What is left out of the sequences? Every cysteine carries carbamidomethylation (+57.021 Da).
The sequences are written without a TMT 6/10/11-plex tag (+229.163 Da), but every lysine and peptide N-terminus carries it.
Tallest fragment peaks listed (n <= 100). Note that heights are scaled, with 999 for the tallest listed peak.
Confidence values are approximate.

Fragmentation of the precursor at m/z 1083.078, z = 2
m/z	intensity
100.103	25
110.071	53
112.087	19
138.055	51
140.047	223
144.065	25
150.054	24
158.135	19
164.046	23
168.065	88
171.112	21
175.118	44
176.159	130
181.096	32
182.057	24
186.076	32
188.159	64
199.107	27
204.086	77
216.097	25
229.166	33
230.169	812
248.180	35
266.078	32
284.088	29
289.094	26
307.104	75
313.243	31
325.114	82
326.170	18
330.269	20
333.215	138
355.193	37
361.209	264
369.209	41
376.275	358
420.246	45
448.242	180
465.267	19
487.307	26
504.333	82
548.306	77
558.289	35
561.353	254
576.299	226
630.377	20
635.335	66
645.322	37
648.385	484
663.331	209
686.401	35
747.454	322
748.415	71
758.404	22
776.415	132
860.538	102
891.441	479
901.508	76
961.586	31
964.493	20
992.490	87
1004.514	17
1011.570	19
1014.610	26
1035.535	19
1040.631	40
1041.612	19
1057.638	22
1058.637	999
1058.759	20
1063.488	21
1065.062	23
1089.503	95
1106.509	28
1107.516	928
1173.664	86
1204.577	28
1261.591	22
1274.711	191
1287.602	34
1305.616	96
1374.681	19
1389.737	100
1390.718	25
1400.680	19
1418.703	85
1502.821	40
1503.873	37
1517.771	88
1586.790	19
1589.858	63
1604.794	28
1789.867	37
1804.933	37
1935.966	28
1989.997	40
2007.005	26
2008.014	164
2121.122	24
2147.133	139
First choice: MSQSLDTDPTIVSGQK (0.99)
Formula: C86[13C]8H159N21[15N]2O32S
Monoisotopic mass: 2164.1451 Da
Explained intensity: 77%
Organism: Nematostella vectensis
Observed mass: 2164.141 Da
Order not shown by the fragments: none
Annotated peaks: 376.28 y1, 504.33 y2, 561.35 y3, 648.39 y4, 747.45 y5, 860.54 y6, 961.59 y7, 1058.64 y8, 1173.66 y9, 1274.71 y10, 1389.74 y11, 1502.82 y12, 1589.86 y13, 1804.93 y15, 361.21 b1, 448.24 b2, 576.30 b3, 663.33 b4, 776.42 b5, 891.44 b6, 992.49 b7, 1107.52 b8, 1204.58 b9, 1305.62 b10, 1418.70 b11, 1517.77 b12, 1604.79 b13, 1789.87 b15, 487.31 y2-NH3, 630.38 y4-H2O, 1040.63 y8-H2O, 1041.61 y8-NH3, 558.29 b3-H2O, 645.32 b4-H2O, 758.40 b5-H2O, 1089.50 b8-H2O, 1287.60 b10-H2O, 1400.68 b11-H2O, 1586.79 b13-H2O, 333.22 a1, 420.25 a2, 548.31 a3, 635.34 a4, 964.49 a7, 171.11 int. PT-CO, 181.10 int. PT-H2O, 199.11 int. PT, 216.10 int. SQ, 230.17 tag ion

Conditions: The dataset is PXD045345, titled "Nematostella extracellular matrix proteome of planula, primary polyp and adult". Source organism: Nematostella vectensis. Experimental condition: material: decellularized mesoglea (extracellular matrix). Cleavage enzyme: trypsin. Instrument: Q Exactive.